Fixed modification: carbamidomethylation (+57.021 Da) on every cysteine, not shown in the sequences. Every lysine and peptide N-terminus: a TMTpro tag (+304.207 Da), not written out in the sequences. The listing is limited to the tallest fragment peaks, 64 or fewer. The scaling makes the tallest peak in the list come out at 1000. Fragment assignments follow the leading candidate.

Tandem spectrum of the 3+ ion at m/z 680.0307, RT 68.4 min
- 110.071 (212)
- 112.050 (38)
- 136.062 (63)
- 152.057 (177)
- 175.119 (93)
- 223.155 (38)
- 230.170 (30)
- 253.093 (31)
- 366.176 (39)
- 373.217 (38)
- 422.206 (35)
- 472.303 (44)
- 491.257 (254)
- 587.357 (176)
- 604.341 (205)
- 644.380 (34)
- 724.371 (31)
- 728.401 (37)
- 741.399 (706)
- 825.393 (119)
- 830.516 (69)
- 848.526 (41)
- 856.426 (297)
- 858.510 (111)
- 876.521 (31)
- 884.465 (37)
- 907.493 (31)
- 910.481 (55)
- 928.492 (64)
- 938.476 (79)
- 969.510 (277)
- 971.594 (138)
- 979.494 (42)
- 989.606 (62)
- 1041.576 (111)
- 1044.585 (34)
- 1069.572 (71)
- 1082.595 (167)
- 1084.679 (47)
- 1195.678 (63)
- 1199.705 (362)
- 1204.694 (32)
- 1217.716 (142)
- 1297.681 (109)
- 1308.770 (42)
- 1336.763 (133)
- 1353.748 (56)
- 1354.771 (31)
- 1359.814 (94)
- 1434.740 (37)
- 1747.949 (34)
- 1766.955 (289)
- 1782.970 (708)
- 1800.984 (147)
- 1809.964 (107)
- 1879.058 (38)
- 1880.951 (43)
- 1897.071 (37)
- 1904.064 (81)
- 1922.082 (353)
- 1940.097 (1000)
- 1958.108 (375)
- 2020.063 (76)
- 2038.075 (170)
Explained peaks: y1 +R = 175.119 | y4 +SQT = 491.257 | y5 +I = 604.341 | y6 +H = 741.399 | y7 +D = 856.426 | y8 +L = 969.510 | y9 +L = 1082.595 | y10 +L = 1195.678 | y12 +GT = 1353.748 | b5++ = 422.206 | b7 +LL = 1069.572 | b9 +LD = 1297.681 | b10 +H = 1434.740 | y6-NH3 = 724.371 | b3-H3PO4 = 587.357 | b4-H3PO4 = 644.380 | b5-H2O = 825.393 | b5-H3PO4++ = 373.217 | b6-H3PO4 = 858.510 | b6-H2O = 938.476 | b7-H3PO4 = 971.594 | b8-H3PO4 = 1084.679 | b9-H3PO4 = 1199.705 | b10-H3PO4 = 1336.763 | a7 = 1041.576 | precursor = 2038.075 | DH internal = 253.093 | LDH internal = 366.176 | imm. H = 110.071
Assignment: RGS(ph)GTLLLDHISQTR
Match confidence: 99%
Close rivals: none in contention
Formula: C77[13C]7H146N25[15N]2O29P | Theoretical neutral mass: 2037.0693 Da | Error: +0.5 ppm | Bond coverage: 9 of 14 | Precursor neutral mass: 2037.070 Da | Order taken from the database: R1-S3, G4-T5, S12-T14

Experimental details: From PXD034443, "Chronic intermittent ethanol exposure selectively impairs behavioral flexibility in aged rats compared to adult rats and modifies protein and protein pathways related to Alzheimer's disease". The sample derives from Rattus norvegicus. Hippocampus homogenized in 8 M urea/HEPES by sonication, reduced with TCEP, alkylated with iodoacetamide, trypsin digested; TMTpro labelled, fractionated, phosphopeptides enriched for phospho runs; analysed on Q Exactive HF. Sample conditions: material: hippocampus; time: young adult (8 weeks old at start); extract: phosphopeptide enrichment; tmt mix: ethanol gavage and water gavage rats; fraction: 10. The peptides come from proteins digested with trypsin. Spectra from Q Exactive HF.